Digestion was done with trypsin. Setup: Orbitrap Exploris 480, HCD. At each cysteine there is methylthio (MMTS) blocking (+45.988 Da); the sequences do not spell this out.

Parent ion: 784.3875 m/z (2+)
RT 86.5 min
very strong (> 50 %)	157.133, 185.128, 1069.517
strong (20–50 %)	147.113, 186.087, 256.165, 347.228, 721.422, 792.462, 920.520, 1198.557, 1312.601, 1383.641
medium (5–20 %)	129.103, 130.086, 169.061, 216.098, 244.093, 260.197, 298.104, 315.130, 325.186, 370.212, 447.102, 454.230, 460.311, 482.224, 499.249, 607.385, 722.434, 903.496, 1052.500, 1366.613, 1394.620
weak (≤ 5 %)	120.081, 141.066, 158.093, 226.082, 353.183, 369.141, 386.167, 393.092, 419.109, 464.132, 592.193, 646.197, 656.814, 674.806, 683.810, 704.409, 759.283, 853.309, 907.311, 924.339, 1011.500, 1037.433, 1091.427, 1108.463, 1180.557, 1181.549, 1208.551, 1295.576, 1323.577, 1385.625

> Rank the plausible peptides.
AIANECQANFISIK
Confidence in the match: 99%

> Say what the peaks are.
m/z 147.113: y1
m/z 260.197: y2
m/z 347.228: y3
m/z 460.311: y4
m/z 607.385: y5
m/z 721.422: y6
m/z 792.462: y7
m/z 920.520: y8
m/z 1069.517: y9
m/z 1198.557: y10
m/z 1312.601: y11
m/z 1383.641: y12
m/z 185.128: b2
m/z 256.165: b3
m/z 370.212: b4
m/z 499.249: b5
m/z 1108.463: b10
m/z 129.103: y1-H2O
m/z 130.086: y1-NH3
m/z 903.496: y8-NH3
m/z 1180.557: y10-H2O
m/z 1295.576: y11-NH3
m/z 1366.613: y12-NH3
m/z 683.810: y12-NH3 2+
m/z 353.183: b4-NH3
m/z 482.224: b5-NH3
m/z 759.283: b7-NH3
m/z 1091.427: b10-NH3
m/z 157.133: a2
m/z 158.093: internal AN-CO
m/z 186.087: internal AN
m/z 216.098: internal NE-CO
m/z 226.082: internal NE-H2O
m/z 244.093: internal NE
m/z 315.130: internal ANE
m/z 393.092: internal NEC
m/z 120.081: imm(F)

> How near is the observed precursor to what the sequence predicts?
The theoretical m/z is 784.3840, which gives an error of +4.5 ppm.

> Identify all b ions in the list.
b2, b3, b4, b5 and b10.

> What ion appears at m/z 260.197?
The m/z 260.197 peak is y2, meaning the last 2 residues (IK), charge 1+.

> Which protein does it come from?
Transitional endoplasmic reticulum ATPase (Vcp, P46462), residues 530 to 543.